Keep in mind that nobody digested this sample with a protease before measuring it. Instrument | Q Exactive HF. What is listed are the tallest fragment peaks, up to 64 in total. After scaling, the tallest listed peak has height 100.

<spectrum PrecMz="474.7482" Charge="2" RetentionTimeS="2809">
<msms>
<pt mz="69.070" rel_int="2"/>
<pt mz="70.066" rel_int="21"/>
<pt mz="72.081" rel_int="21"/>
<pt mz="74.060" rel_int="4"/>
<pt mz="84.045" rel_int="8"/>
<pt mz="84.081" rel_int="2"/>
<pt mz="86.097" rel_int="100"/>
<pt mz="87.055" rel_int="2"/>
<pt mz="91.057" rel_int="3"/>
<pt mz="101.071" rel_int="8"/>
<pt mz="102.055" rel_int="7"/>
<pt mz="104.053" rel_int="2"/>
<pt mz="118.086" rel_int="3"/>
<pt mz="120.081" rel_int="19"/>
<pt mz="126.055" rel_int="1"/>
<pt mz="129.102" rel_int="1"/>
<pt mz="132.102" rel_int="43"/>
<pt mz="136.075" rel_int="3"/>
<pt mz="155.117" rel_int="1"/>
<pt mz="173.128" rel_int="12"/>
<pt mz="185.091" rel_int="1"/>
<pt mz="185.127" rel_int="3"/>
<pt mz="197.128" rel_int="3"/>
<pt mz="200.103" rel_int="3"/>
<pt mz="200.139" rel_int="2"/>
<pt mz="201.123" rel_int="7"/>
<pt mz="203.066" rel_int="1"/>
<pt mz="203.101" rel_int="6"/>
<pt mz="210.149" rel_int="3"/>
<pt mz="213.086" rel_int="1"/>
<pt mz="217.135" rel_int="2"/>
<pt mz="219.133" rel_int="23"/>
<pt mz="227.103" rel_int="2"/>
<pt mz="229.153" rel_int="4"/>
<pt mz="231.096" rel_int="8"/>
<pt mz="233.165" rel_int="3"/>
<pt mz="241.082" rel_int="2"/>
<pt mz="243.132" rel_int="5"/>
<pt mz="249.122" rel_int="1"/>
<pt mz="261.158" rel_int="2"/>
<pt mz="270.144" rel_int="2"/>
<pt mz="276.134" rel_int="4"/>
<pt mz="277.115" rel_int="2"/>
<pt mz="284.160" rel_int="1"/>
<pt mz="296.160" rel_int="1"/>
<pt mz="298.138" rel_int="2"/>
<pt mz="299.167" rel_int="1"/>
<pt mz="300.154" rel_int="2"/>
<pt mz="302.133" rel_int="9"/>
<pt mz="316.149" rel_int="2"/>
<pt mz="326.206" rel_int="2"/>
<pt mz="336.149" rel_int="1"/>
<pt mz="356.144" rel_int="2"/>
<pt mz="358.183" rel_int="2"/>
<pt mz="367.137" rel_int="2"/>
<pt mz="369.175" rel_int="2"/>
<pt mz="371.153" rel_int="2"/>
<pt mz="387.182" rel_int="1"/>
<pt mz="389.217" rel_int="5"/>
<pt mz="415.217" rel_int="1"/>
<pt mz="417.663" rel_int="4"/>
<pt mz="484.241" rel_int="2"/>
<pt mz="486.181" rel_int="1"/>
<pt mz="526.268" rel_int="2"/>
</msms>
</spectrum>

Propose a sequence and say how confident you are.
TEALDSISL
Estimated confidence: strong, 95%

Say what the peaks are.
132.10 is y1; 219.13 is y2; 231.10 is b2; 302.13 is b3; 415.22 is b4; 201.12 is y2-H2O; 213.09 is b2-H2O; 74.06 is a1; 203.10 is a2; 185.13 is int. AL; 203.07 is int. DS; 298.14 is int. LDS-H2O; 300.15 is int. ALD; 316.15 is int. LDS; 84.05 is Imm-E-H2O; 86.10 is Imm-L/I; 102.06 is Imm-E